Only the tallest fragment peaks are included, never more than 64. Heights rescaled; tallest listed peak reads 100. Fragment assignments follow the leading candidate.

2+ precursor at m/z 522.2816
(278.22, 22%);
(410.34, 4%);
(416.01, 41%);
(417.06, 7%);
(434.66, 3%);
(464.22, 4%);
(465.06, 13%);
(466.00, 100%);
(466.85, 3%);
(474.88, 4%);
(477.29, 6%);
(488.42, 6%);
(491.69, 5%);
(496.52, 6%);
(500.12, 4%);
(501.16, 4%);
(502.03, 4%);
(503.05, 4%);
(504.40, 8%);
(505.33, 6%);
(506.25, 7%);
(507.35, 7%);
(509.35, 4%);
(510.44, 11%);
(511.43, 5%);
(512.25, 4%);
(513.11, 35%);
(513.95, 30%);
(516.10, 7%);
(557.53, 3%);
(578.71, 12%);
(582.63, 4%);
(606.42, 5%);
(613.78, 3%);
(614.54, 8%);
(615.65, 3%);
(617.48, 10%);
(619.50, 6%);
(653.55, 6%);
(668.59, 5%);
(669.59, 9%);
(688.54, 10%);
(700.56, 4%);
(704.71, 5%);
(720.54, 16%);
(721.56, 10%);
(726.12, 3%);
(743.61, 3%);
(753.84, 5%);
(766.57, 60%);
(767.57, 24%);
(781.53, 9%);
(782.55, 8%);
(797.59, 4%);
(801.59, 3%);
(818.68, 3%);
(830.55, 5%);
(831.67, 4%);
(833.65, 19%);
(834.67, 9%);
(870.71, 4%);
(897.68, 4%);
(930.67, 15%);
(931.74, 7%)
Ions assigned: 278.22 y2 | 466.00 y8^2 | 513.11 prec-18^2 | 606.42 y5 | 720.54 y6 | 721.56 y6 iso1 | 766.57 b7 | 767.57 b7 iso1 | 833.65 y7 | 834.67 y7 iso1 | 897.68 b8 | 930.67 y8 | 931.74 y8 iso1
Sequence: IPINVNDMK - 99%
Order taken from the database: V5-D7

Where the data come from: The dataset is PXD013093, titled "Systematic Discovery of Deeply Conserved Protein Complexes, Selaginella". Sampled organism(s): Selaginella moellendorffii. Experimental condition: run type: fraction series; material: green tissue; extract: native protein extract, size exclusion chromatography; fraction: SEC fraction 23. For digestion, trypsin was used. Spectra were acquired on Orbitrap Fusion Lumos. Fragment tolerance: 0.5 m/z.